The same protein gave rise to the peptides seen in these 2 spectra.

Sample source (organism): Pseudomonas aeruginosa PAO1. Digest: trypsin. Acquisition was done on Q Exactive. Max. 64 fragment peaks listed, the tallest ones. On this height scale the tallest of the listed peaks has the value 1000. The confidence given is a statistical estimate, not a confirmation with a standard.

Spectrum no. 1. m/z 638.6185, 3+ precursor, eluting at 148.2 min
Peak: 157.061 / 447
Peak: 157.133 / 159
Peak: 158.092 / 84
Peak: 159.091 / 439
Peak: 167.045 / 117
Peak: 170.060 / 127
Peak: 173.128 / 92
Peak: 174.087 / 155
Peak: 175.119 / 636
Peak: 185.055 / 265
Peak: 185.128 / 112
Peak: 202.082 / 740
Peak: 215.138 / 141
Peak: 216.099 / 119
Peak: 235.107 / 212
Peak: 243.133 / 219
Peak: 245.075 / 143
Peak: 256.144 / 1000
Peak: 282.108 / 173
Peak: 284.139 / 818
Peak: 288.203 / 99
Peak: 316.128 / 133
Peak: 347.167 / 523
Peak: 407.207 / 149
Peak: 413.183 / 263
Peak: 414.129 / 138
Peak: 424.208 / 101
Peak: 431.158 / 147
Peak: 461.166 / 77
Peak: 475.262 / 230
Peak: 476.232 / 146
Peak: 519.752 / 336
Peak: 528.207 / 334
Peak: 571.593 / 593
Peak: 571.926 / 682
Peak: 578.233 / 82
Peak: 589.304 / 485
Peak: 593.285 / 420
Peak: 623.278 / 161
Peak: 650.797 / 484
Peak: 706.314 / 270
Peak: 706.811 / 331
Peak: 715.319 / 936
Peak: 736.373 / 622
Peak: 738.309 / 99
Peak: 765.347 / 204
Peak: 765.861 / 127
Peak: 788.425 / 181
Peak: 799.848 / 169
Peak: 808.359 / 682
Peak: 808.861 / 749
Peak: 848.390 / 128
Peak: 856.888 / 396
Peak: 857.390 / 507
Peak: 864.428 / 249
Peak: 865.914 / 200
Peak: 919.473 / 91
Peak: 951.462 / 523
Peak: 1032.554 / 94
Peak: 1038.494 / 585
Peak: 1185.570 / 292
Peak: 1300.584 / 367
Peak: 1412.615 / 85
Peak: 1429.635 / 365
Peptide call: SNPWEDFSSQFNKGDR
Est. probability: 99%
Fragment assignments: 175.119 [y1] | 347.167 [y3] | 174.087 [y3++] | 475.262 [y4] | 589.304 [y5] | 736.373 [y6] | 864.428 [y7] | 951.462 [y8] | 476.232 [y8++] | 1038.494 [y9] | 519.752 [y9++] | 1185.570 [y10] | 593.285 [y10++] | 1300.584 [y11] | 650.797 [y11++] | 1429.635 [y12] | 715.319 [y12++] | 808.359 [y13++] | 856.888 [y14++] | 571.593 [y14+++] | 202.082 [b2] | 158.092 [y1-NH3] | 424.208 [y7-NH3++] | 1412.615 [y12-NH3] | 706.314 [y12-H2O++] | 706.811 [y12-NH3++] | 799.848 [y13-NH3++] | 185.055 [b2-NH3] | 282.108 [b3-NH3] | 216.099 [int. SQ] | 235.107 [int. FS] | 245.075 [int. ED] | 256.144 [int. PW-CO] | 284.139 [int. PW] | 316.128 [int. WE] | 413.183 [int. PWE] | 431.158 [int. WED] | 528.207 [int. PWED] | 159.091 [immonium W] | 571.926 [y14+++ 13C] | 808.861 [y13++ 13C] | 857.390 [y14++ 13C]

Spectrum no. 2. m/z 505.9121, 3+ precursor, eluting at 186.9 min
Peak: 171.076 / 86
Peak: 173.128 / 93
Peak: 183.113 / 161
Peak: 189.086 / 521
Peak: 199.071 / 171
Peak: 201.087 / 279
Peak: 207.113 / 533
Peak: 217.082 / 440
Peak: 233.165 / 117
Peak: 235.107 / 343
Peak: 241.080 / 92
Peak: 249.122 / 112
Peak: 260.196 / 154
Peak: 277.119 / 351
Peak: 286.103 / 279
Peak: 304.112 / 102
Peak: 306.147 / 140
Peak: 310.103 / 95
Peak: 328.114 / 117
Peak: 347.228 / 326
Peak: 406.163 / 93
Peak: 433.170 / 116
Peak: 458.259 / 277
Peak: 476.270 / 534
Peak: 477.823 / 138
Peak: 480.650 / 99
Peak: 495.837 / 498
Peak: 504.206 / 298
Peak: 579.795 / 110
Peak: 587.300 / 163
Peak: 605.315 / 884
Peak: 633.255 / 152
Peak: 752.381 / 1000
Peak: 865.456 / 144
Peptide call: SESFAELFEESLK
Est. probability: 99%
Fragment assignments: 260.196 [y2] | 347.228 [y3] | 476.270 [y4] | 605.315 [y5] | 752.381 [y6] | 865.456 [y7] | 217.082 [b2] | 304.112 [b3] | 458.259 [y4-H2O] | 587.300 [y5-H2O] | 199.071 [b2-H2O] | 286.103 [b3-H2O] | 433.170 [b4-H2O] | 504.206 [b5-H2O] | 633.255 [b6-H2O] | 189.086 [a2] | 201.087 [int. AE] | 207.113 [int. SF-CO] | 235.107 [int. SF] | 249.122 [int. FE-CO] | 277.119 [int. FE] | 306.147 [int. SFA] | 406.163 [int. FEE]

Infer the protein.
Small ribosomal subunit protein bS1 (rpsA, Q9HZ71).

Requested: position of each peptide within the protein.
SESFAELFEESLK (2-14), SNPWEDFSSQFNKGDR (351-366).

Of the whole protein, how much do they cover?
Coverage = 29/559 residues = 5%.